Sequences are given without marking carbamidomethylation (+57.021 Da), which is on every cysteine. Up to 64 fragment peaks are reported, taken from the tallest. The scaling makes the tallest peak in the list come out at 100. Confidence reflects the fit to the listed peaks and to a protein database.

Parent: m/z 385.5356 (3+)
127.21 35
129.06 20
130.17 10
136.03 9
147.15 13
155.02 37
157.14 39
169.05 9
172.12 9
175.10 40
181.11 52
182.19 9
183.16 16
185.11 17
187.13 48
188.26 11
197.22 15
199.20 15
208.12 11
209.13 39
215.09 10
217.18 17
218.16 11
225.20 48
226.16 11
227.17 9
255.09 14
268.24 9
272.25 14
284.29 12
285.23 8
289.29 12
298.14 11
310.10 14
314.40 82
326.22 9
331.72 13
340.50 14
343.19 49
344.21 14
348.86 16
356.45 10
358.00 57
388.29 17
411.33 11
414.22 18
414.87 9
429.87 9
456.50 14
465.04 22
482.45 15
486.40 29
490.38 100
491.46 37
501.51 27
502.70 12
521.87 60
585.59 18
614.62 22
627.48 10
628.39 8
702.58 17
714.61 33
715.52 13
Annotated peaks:
490.38 y4
314.40 y5²⁺
358.00 y6²⁺
343.19 y3
175.10 y1
157.14 y1-H2O
491.46 y4 isotope
714.61 y6
465.04 y8²⁺
414.22 y7²⁺
199.20 a2
272.25 y2
715.52 y6 isotope
627.48 y5
Proposed sequence: EPTLSHFAPR [99%]
Mods: none
Formula: C52H79N15O15
Bonds covered: 8 of 9
Residues the ladder does not order: E1-P2

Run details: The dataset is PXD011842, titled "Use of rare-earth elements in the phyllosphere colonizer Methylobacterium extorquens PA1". The biological source of the sample is Methylorubrum extorquens PA1. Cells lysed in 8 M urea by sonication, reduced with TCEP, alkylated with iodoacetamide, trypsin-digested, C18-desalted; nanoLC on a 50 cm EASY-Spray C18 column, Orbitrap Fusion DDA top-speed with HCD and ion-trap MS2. Sample details: strain: PA1; material: bacterial cells. Digested with trypsin. Instrument: Orbitrap Fusion (fragmentation by HCD). Fragment masses are of low resolution, good to about 0.5 m/z.